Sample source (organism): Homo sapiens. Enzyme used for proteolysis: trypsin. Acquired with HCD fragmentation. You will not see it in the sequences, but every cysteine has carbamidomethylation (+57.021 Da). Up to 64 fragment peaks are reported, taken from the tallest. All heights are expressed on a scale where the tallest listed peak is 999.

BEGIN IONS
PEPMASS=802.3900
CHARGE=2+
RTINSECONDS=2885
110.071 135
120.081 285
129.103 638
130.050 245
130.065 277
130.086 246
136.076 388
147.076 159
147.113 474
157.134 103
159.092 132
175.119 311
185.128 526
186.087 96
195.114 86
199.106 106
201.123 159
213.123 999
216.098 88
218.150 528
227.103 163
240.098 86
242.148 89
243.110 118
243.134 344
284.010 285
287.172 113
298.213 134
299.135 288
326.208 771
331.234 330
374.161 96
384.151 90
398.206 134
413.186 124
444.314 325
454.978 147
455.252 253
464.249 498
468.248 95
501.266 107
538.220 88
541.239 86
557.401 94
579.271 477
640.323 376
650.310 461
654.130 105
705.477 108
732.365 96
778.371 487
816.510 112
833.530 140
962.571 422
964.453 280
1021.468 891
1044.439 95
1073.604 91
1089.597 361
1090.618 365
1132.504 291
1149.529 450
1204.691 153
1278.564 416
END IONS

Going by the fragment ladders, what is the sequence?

The 2+ precursor ion, m/z 802.3900, has neutral mass 1602.765 Da.

y series, reading in from the C-terminus, initial value water plus a proton (19.018):
y1 175.119: +156.101 = R
y(n) 464.249: +289.130 = a gap of unknown composition
y(n) 579.271: +115.022 = D
y(n) 650.310: +71.039 = A
y(n) 778.371: +128.061 = Q
y(n) 964.453: +186.082 = W
y(n) 1021.468: +57.015 = G
y(n) 1149.529: +128.061 = Q
y(n) 1278.564: +129.035 = E
Subtract the last y ion from the whole peptide (MH+): 325.21 = a gap of unknown composition

b ladder, read from the N-terminal end, beginning with a proton (1.007):
b(n) 213.123: +212.116 = a gap of unknown composition
b(n) 326.208: +113.085 = L/I
b(n) 455.252: +129.044 = E
b(n) 640.323: +185.071 = a gap that may be A + N, or G + Q (this step gives no order)

Together the steps give [212.116 Da]LEQGWQAD[289.130 Da]R, with each open stretch written as its mass. Each L may be isoleucine.

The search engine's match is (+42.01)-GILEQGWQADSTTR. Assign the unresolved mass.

(+42.01)-GI weighs 212.116, for the gap of 212.116.
STT weighs 289.127, for the gap of 289.130.
Peptide mass: 1602.764 Da (calculated).

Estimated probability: 99%
Fragment matches:
213.123: b2
1021.468: y9
326.208: b3
185.128: a2
464.249: y4
778.371: y7
579.271: y5
650.310: y6
1149.529: y10
1278.564: y11
640.323: b6
243.134: int LE
175.119: y1
1132.504: y10-NH3
964.453: y8
455.252: b4
298.213: a3
159.092: immonium W
186.087: int QG
195.114: b2-H2O